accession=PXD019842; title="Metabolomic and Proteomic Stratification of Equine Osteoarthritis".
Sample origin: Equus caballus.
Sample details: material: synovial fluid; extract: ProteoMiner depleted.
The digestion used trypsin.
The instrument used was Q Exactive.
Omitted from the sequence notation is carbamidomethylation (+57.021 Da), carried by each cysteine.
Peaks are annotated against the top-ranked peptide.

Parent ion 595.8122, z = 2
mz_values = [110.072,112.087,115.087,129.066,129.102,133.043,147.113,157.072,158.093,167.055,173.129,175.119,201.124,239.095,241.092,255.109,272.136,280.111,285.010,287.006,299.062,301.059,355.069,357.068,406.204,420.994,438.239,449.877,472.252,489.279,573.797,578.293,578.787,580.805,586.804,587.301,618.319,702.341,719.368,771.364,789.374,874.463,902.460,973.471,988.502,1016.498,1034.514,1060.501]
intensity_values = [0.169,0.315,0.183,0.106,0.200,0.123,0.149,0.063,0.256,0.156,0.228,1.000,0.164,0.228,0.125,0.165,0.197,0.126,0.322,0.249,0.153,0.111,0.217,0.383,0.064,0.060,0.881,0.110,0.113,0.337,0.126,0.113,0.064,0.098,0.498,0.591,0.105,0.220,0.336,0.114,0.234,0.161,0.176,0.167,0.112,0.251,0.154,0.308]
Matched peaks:
175.119	y1
438.239	y7++
587.301	prec-NH3++
586.804	prec-H2O++
489.279	y4
719.368	y6
112.087	imm(R-NH3)
1060.501	y9-NH3
158.093	y1-NH3
1016.498	b9
789.374	b7
173.129	a2
702.341	b6
272.136	y2-NH3
902.460	b8
973.471	y8-NH3
201.124	b2
874.463	a8
771.364	b7-H2O
472.252	b4
988.502	a9
618.319	y5
Best candidate: LSDRTESLNR
How sure: almost certain
Alternative assignments: none found
Modified residues: none
Molecular formula: C47H83N17O19
Bonds covered: 8 of 9
Taxon: Equus caballus
Neutral mass: 1189.610 Da